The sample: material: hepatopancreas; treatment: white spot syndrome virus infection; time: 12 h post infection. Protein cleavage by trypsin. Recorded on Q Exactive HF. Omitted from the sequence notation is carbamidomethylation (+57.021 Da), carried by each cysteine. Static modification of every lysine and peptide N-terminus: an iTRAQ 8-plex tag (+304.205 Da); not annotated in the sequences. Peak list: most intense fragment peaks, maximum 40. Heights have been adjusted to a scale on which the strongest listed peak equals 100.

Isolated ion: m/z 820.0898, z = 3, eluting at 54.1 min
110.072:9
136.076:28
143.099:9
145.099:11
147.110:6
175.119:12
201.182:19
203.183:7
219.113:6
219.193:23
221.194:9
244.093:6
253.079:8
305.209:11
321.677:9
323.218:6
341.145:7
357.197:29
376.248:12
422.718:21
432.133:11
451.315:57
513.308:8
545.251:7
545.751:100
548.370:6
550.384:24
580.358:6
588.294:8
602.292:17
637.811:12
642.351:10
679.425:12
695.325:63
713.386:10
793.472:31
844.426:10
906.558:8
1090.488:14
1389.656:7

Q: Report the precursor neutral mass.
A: First m/z − 1.00728, then × 3: 2457.248 Da.

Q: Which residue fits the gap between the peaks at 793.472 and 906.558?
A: Measured gap 113.086 versus residue mass 113.084: a match to leucine or isoleucine (L/I).

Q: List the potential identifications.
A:
1. AHEAMMDLADYINEVK (confident)

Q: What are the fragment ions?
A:
110.072 imm H
136.076 imm Y
244.093 internal-NE
305.209 tag ion
321.677 b3^2+
357.197 b4^2+
376.248 b1
422.718 b5^2+
451.315 y1
513.308 b2
545.751 b7^2+
550.384 y2
602.292 b8^2+
637.811 b9^2+
642.351 b3
679.425 y3
695.325 b10^2+
713.386 b4
793.472 y4
844.426 b5
906.558 y5
1090.488 b7

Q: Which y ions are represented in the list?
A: y1, y2, y3, y4 and y5.

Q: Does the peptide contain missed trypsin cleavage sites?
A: There are none.